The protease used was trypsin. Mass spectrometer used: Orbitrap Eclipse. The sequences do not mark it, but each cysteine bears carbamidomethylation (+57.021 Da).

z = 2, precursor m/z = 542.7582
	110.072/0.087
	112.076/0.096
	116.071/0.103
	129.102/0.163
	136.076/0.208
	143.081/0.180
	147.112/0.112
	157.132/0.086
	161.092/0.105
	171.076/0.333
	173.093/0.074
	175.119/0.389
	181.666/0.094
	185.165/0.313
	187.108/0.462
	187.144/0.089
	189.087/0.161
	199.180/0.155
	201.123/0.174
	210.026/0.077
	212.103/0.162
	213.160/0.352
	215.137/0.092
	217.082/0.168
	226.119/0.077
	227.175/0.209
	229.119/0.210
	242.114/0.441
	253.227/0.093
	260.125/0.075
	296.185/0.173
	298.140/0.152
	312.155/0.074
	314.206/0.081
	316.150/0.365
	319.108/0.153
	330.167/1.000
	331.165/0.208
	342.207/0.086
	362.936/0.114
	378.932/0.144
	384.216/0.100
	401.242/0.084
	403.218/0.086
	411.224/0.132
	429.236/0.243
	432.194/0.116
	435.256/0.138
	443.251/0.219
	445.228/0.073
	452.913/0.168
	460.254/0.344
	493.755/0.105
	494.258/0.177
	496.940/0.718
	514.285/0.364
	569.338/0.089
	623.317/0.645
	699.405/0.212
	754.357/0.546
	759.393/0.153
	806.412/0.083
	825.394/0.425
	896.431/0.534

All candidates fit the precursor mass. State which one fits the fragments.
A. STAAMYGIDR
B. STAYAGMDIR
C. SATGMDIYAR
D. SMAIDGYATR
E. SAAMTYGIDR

STAAMYGIDR, labeled A. Matched b and y fragment ions: 9 for A, 5 for B, 3 for C, 1 for D and 4 for E.

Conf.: very high
Matched peaks: imm. Y 136.076, a2 161.092, b2-H2O 171.076, y1 175.119, b2 189.087, b3-H2O 242.114, b3 260.125, b4 331.165, y4 460.254, y5 623.317, y6 754.357, y7 825.394, y8 896.431